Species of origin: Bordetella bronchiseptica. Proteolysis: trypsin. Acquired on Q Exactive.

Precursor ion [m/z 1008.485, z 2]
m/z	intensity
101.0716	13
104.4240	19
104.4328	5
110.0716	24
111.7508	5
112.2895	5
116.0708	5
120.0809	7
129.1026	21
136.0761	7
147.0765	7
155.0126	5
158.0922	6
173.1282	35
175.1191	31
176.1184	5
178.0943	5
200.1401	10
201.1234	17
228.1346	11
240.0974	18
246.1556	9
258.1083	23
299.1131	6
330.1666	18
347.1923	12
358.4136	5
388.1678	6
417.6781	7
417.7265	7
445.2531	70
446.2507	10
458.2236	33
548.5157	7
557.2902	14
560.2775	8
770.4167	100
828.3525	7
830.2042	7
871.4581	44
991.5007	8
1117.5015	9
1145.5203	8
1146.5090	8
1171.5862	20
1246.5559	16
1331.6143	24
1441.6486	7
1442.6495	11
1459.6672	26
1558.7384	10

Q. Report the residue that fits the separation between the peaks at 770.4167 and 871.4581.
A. gap=101.0414; residue=threonine (T); residue mass=101.0477

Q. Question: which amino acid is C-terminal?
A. Arginine (R)

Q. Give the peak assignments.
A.
* 770.4167 = y7
* 445.2531 = y4
* 871.4581 = y8
* 173.1282 = a2
* 458.2236 = b4
* 175.1191 = y1
* 1459.6672 = y12
* 110.0716 = imm(H)
* 1331.6143 = y11
* 258.1083 = EQ internal
* 1171.5862 = y10
* 330.1666 = b3
* 240.0974 = EQ-H2O internal
* 201.1234 = b2
* 1246.5559 = b10
* 557.2902 = b5
* 101.0716 = imm(Q)
* 228.1346 = QV internal
* 1442.6495 = y12-NH3
* 1558.7384 = y13
* 200.1401 = QV-CO internal
* 1117.5015 = a9
* 246.1556 = y2
* 1145.5203 = b9
* 991.5007 = y9-NH3
* 560.2775 = y5
* 1441.6486 = y12-H2O
* 828.3525 = b7-NH3
* 136.0761 = imm(Y)
* 388.1678 = VQC[+57.0215] internal
* 158.0922 = y1-NH3

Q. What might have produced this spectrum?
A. SLEQVQC[+57.0215]YHTPLDAQAR
Chance of being right: 99%

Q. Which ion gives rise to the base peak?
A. The ion at m/z 770.4167 is y7, corresponding to the last 7 residues (PLDAQAR), charge 1+.

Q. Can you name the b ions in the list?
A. b2, b3, b4, b5, b9 and b10.

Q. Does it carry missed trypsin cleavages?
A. No.